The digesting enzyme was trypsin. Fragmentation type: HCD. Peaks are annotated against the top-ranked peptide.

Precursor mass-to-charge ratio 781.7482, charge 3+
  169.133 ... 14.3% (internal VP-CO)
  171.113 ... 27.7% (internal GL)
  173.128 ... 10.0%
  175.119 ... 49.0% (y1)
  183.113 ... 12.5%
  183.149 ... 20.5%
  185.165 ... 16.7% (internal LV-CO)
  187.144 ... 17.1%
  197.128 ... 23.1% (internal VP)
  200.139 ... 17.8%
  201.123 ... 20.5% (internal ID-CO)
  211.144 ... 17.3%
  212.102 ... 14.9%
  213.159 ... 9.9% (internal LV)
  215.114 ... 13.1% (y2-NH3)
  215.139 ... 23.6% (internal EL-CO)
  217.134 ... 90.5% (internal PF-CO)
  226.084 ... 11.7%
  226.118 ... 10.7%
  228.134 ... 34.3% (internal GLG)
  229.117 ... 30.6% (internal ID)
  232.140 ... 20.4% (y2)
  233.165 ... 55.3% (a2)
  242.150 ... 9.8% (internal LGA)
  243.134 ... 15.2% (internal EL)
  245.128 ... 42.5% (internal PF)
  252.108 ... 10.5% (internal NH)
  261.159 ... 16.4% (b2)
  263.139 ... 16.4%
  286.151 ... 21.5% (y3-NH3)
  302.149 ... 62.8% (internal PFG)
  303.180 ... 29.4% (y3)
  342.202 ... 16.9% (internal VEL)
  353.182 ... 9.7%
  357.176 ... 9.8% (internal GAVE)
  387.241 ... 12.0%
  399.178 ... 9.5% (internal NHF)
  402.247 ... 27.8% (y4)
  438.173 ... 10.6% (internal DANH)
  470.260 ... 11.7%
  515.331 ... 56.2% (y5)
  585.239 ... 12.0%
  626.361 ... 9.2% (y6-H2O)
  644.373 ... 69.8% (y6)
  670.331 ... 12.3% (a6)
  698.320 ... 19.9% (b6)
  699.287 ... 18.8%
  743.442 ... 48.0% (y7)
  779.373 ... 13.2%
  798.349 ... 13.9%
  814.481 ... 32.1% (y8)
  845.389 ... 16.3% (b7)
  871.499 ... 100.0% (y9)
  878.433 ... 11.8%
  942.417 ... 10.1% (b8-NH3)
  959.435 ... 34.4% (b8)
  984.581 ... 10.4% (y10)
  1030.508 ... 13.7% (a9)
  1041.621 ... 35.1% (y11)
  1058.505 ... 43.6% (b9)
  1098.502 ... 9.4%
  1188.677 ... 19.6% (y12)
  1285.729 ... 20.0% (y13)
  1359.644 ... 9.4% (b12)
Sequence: FIDANHFNVPFGLGAVELVAGR
Match confidence: high
Modified residues: none
Precursor error: +2.4 ppm
Share of listed intensity explained: 83%
Order not shown by the fragments: F1-I2, D3-H6